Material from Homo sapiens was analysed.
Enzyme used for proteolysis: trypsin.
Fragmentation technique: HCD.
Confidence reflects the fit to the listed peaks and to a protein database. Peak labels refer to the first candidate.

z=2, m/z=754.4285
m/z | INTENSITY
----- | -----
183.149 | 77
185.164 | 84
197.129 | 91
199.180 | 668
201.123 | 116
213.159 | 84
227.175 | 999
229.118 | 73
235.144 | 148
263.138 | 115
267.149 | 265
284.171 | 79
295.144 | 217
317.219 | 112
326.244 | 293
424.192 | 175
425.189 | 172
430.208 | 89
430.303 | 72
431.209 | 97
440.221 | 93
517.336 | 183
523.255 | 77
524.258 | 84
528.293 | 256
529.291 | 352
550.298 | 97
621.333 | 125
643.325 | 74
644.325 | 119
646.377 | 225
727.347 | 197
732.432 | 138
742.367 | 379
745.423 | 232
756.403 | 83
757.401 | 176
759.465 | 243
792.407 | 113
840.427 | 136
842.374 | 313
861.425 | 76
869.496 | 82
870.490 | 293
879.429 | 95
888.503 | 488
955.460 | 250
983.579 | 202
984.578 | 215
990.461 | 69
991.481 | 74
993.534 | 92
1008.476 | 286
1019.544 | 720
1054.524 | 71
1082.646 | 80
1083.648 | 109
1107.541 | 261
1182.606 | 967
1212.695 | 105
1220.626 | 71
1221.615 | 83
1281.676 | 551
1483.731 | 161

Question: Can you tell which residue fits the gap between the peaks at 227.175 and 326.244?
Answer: It works out to 99.069, which fits valine (V) (residue mass 99.068).

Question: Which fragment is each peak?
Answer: 317.219 is y3 | 430.303 is y4 | 517.336 is y5 | 646.377 is y6 | 759.465 is y7 | 888.503 is y8 | 1019.544 is y9 | 1182.606 is y10 | 1281.676 is y11 | 227.175 is b2 | 326.244 is b3 | 870.490 is y8-H2O | 199.180 is a2 | 745.423 is p-H2O++ | 185.164 is internal LV-CO | 201.123 is internal SL | 213.159 is internal LV | 235.144 is internal VY-CO | 263.138 is internal VY

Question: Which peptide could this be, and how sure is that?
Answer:
#1 LLVYMEIESLGIK, probability 99%